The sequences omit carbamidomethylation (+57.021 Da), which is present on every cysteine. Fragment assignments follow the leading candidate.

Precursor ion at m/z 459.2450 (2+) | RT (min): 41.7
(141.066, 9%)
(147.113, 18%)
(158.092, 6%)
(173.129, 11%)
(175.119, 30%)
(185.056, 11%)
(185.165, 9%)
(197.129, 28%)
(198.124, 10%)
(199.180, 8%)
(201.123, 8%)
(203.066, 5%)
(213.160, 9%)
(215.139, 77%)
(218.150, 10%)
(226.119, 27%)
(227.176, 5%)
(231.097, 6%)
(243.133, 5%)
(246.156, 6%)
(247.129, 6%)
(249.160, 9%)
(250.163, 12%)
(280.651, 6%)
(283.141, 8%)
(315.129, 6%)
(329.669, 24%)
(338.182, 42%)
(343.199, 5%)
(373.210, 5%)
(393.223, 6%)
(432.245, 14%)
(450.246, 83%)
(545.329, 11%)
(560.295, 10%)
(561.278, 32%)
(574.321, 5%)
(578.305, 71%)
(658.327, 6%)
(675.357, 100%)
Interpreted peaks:
175.119: y1
246.156: y2
393.223: y3
450.246: y4
578.305: y5
675.357: y6
338.182: y6++
243.133: b2
158.092: y1-NH3
561.278: y5-NH3
658.327: y6-NH3
329.669: y6-NH3++
215.139: a2
198.124: internal PQ-CO
226.119: internal PQ
283.141: internal PQG
What it could be:
1. ELPQGFAR - 99%
Modifications: none | Molecular formula: C41H64N12O12 | Calculated monoisotopic mass: 916.4767 Da | Precursor error: -1.3 ppm | Intensity explained: 70% | Measured neutral mass: 916.475 Da

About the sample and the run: The sample was taken from Equus caballus. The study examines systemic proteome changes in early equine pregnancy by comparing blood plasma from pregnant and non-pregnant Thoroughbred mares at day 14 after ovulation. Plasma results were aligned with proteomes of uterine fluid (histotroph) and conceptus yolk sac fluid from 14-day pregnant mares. Enzymatic digestion was performed using trypsin. Acquired with HCD fragmentation.